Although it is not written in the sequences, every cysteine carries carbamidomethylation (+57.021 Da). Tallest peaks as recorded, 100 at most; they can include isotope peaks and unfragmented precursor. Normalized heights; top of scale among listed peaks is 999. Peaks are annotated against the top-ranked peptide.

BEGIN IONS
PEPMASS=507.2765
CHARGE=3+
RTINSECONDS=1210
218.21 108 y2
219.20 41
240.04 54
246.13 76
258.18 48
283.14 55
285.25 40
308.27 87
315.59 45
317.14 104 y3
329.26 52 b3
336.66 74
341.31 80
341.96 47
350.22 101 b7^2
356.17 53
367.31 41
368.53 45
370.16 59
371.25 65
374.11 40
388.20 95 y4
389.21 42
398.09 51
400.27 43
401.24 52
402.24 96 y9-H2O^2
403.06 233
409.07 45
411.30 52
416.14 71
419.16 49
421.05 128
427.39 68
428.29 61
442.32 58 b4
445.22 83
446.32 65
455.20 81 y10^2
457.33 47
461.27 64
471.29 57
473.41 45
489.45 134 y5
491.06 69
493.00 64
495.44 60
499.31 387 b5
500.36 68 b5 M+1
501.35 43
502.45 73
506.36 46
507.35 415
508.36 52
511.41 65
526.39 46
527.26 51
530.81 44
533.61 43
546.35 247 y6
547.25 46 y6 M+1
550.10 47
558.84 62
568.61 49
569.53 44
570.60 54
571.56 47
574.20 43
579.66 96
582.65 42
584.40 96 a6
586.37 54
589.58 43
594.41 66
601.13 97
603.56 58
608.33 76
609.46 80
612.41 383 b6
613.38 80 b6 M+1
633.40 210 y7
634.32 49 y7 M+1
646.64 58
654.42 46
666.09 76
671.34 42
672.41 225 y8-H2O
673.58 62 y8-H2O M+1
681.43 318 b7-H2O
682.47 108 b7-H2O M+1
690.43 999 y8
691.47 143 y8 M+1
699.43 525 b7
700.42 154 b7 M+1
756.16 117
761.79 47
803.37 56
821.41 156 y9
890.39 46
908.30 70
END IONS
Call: KAEIGISMGSGTAVAK (high)
Modifications: none | Molecular formula: C64H114N18O22S | Calculated mass: 1518.8076 Da | Error: +0.1 ppm | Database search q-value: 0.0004 | Species: Caenorhabditis elegans | Residues whose order the peaks leave open: K1-E3, A15-K16

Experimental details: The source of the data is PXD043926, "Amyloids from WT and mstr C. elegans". The sample originates from Caenorhabditis elegans. Experimental condition: strain: N2; genotype: wild type; material: whole worms; time: young adult; extract: amyloid enrichment (water-recovered, NaCl-precipitated insoluble fraction). enzyme=trypsin. How were the spectra acquired? On Orbitrap Fusion Lumos, using HCD. Fragment tolerance: 0.5 m/z.